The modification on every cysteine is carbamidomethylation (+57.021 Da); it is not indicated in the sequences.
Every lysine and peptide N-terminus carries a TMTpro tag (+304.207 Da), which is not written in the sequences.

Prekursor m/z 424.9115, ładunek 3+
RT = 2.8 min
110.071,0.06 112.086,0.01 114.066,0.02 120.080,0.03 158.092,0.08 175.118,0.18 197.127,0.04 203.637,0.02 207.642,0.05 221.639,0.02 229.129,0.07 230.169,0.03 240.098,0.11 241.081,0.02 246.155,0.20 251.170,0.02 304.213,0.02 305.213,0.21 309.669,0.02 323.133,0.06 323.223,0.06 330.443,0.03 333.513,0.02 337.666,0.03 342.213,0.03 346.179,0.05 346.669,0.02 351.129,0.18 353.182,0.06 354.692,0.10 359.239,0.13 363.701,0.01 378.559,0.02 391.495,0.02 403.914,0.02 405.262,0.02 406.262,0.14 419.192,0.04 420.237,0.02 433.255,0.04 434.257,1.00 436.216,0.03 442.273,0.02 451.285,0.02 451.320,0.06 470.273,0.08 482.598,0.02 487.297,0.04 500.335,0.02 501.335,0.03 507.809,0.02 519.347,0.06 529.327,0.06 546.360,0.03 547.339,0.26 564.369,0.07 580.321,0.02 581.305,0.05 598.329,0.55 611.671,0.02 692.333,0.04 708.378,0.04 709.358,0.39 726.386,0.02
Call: ELQE[-18.0106]QLAR
How sure: probable
Alternative assignments: -
Mods: dehydration on E4 | Monoisotopic mass: 1271.7158 Da | Bond coverage: 7 of 7 | From protein: Glial fibrillary acidic protein (GFAP, P14136) | Order taken from the database: none
Peak assignments: 112.09 -> imm. R-NH3; 158.09 -> y1-NH3+; 175.12 -> y1+; 229.13 -> y2-NH3+; 240.10 -> int. QE[-18.0106]; 246.16 -> y2+; 305.21 -> intact tag; 342.21 -> y3-NH3+; 353.18 -> int. LQE[-18.0106]; 354.69 -> y6-H2O++; 359.24 -> y3+; 363.70 -> y6++; 406.26 -> a1+; 420.24 -> y7++; 434.26 -> b1+; 470.27 -> y4-NH3+; 487.30 -> y4+; 519.35 -> a2+; 529.33 -> b2-H2O+; 547.34 -> b2+; 580.32 -> y5-H2O+; 581.31 -> y5-NH3+; 598.33 -> y5+; 708.38 -> y6-H2O+; 709.36 -> y6-NH3+; 726.39 -> y6+

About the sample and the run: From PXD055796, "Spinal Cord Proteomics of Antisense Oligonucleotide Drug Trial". The analysed material came from Homo sapiens. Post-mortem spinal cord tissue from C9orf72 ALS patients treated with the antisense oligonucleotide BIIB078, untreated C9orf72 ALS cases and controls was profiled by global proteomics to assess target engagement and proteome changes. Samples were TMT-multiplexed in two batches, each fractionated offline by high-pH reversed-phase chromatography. Conditions of this sample: run type: fraction series; material: spinal cord tissue; extract: high-pH reversed-phase peptide fraction; fraction: 49. Cleavage enzyme: trypsin. Fragmentation was carried out by HCD, with Orbitrap Astral as the instrument.